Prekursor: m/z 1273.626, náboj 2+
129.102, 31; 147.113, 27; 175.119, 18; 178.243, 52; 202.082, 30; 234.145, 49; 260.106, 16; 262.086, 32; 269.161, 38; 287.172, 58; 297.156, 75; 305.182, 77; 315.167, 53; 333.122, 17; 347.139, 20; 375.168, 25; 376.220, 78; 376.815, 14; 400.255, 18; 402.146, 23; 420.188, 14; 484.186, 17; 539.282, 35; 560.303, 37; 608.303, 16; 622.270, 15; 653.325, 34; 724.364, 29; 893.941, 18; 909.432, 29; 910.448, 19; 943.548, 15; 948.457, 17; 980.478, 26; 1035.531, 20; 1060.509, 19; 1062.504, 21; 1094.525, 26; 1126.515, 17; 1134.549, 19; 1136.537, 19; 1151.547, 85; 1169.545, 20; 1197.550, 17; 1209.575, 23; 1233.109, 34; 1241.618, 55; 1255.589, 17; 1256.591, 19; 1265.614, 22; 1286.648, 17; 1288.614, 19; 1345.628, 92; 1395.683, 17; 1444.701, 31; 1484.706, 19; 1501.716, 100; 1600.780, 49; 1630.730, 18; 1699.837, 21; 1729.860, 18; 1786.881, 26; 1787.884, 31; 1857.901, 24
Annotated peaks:
129.10: y1-H2O+
147.11: y1+
202.08: b3+
234.15: y2+
262.09: NM[+15.9949] internal
287.17: y3-H2O+
297.16: b4-H2O+
305.18: y3+
315.17: b4+
333.12: NM[+15.9949]A internal
375.17: INM[+15.9949] internal
376.22: y4+
420.19: ANYA internal
539.28: y5+
653.33: y6+
724.36: y7+
893.94: y18++
909.43: y9+
980.48: y10+
1094.53: y11+
1151.55: y12+
1241.62: p-CH4SO++
1345.63: y13+
1444.70: y14+
1501.72: y15+
1600.78: y16+
1699.84: y17+
1786.88: y18+
1787.88: y18+ isotope
1857.90: y19+
Top hit: GGSIINM[+15.9949]ASVVGVH[+57.0215]GNAGQANYAASK
Estimated confidence: favoured, 75%

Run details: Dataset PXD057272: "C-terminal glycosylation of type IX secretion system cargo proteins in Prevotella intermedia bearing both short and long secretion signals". The biological source of the sample is Prevotella intermedia ATCC 25611 = DSM 20706. The sample: strain: ATCC 25611; medium: brain-heart infusion and tryptic soy broth with hemin, vitamin K and cysteine; time: 24 h growth. Digestion enzyme: trypsin. Spectrometer: Orbitrap Fusion Lumos.